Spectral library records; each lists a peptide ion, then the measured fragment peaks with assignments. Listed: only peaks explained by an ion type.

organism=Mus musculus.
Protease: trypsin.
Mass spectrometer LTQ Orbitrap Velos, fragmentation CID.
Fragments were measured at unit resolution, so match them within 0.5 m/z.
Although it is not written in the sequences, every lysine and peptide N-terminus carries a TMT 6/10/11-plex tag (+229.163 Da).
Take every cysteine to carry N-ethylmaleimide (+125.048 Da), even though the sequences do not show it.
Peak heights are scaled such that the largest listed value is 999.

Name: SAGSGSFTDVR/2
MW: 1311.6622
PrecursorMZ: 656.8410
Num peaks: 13
257.13 23 y2-NH3
274.22 393 y2
532.23 15 b4
647.89 68 precursor-H2O^2
676.35 17 b6
823.39 22 b7
924.44 21 b8
925.40 24 y9
996.51 22 y10
1021.42 31 b9-H2O
1039.44 999 b9
1040.48 66 b9 isotope
1138.49 32 b10
ID confidence: confident

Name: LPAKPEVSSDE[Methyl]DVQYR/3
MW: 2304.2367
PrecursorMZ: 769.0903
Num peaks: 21
315.29 82 a1
343.22 119 b1
434.81 84 b4^2
565.28 321 y4
566.33 47 y4 isotope
719.21 21 y12^2
742.00 247 b10^2
813.49 31 b11^2
823.45 132 y6
824.46 47 y6 isotope
851.61 28 b4-NH3
870.91 485 b12^2
898.04 31 y13^2
920.59 48 b13^2
982.06 999 y15^2
984.39 111 b14^2
1025.52 52 y8
1112.51 59 y9
1211.50 86 y10
1437.51 101 y12
1438.54 41 y12 isotope
ID confidence: probable